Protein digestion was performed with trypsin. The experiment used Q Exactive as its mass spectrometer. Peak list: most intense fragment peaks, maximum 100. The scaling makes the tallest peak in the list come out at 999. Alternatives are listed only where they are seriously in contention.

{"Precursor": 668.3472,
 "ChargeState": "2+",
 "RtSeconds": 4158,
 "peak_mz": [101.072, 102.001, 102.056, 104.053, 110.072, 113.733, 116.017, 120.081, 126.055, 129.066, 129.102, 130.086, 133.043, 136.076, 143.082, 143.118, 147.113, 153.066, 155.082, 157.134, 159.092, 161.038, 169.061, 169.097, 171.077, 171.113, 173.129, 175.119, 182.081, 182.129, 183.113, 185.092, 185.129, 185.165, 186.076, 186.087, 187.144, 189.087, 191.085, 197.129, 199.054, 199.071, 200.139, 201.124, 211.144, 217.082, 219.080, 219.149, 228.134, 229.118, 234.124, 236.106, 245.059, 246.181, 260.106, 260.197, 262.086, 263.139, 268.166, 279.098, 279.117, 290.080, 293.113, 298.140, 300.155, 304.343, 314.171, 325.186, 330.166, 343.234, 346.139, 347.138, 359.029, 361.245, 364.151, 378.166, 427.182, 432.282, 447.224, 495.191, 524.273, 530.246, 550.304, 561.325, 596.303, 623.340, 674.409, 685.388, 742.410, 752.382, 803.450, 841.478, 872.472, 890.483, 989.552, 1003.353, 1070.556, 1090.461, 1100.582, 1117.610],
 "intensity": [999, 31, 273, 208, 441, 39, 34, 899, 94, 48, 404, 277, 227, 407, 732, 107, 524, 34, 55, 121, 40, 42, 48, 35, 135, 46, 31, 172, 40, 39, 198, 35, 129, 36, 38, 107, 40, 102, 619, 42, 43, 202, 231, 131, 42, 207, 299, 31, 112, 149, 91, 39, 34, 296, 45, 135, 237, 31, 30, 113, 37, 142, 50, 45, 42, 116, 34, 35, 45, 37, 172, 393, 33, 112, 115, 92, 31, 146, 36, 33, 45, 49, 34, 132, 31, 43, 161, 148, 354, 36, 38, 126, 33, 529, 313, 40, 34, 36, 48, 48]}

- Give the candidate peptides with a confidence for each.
  SMQVSELEATLK - 99%

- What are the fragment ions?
  101.072 → Q immonium
102.056 → E immonium
104.053 → M immonium
129.102 → y1-H2O
130.086 → y1-NH3
147.113 → y1
191.085 → a2
219.080 → b2
260.197 → y2
314.171 → internal-LEA
330.166 → internal-SEL
343.234 → y3-H2O
347.138 → b3
361.245 → y3
432.282 → y4
550.304 → y10-H2O²⁺
561.325 → y5
674.409 → y6
803.450 → y7
872.472 → y8-H2O
890.483 → y8
989.552 → y9
1100.582 → y10-NH3
1117.610 → y10